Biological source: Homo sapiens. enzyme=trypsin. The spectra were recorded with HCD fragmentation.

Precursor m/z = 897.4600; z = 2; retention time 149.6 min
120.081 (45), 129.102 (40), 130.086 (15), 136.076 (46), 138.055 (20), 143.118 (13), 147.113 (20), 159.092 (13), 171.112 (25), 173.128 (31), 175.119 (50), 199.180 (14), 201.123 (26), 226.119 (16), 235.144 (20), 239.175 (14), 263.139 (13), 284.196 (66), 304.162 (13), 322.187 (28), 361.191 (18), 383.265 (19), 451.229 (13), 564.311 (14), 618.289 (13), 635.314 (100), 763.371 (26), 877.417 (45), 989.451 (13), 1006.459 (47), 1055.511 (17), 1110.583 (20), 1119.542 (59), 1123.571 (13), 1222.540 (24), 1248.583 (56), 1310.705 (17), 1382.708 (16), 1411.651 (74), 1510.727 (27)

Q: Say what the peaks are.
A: 175.119 (y1) | 322.187 (y2) | 451.229 (y3) | 635.314 (y5) | 763.371 (y6) | 877.417 (y7) | 1006.459 (y8) | 1119.542 (y9) | 1248.583 (y10) | 1411.651 (y11) | 1510.727 (y12) | 171.112 (b2) | 284.196 (b3) | 383.265 (b4) | 618.289 (y5-NH3) | 143.118 (a2) | 226.119 (internal-QP) | 235.144 (internal-VY-CO) | 263.139 (internal-VY) | 120.081 (imm F) | 136.076 (imm Y)

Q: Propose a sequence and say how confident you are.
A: GLIVYQ(+0.98)LENQPSEFR - fairly high, 90%